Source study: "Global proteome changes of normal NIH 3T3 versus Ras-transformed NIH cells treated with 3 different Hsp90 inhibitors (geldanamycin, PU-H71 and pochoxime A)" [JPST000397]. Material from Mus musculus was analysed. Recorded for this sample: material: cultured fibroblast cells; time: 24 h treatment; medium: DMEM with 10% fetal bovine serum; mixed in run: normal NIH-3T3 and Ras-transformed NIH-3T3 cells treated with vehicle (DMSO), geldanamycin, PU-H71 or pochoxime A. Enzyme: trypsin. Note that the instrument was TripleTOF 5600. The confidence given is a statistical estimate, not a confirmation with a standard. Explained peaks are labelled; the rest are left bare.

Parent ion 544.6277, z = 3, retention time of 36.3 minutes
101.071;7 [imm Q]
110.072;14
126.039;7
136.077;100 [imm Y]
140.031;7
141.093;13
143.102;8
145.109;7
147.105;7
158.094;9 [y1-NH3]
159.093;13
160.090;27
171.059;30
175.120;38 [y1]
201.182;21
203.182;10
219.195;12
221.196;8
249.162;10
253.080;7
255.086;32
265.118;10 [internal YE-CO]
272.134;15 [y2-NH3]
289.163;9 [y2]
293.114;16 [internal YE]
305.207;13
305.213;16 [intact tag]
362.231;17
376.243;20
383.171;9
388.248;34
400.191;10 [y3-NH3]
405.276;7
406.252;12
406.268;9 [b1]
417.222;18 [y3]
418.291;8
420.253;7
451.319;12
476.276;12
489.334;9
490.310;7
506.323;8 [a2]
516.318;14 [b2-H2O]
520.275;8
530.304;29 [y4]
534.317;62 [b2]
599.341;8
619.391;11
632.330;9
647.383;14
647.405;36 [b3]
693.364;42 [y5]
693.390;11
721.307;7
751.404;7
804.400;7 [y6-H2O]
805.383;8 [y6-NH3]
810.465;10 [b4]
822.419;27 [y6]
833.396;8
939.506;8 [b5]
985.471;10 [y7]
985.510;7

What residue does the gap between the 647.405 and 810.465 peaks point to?
Gap 163.060: tyrosine (Y), residue mass 163.063.

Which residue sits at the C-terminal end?
R = arginine.

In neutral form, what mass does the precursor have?
1630.861 Da. Working: subtract the proton mass 1.00728 from the m/z, then multiply by 3.

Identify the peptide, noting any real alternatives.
{"(itraq8)-TQLYEYLQNR": "99%"}

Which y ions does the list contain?
y1, y2, y3, y4, y5, y6 and y7.

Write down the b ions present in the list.
b1, b2, b3, b4 and b5.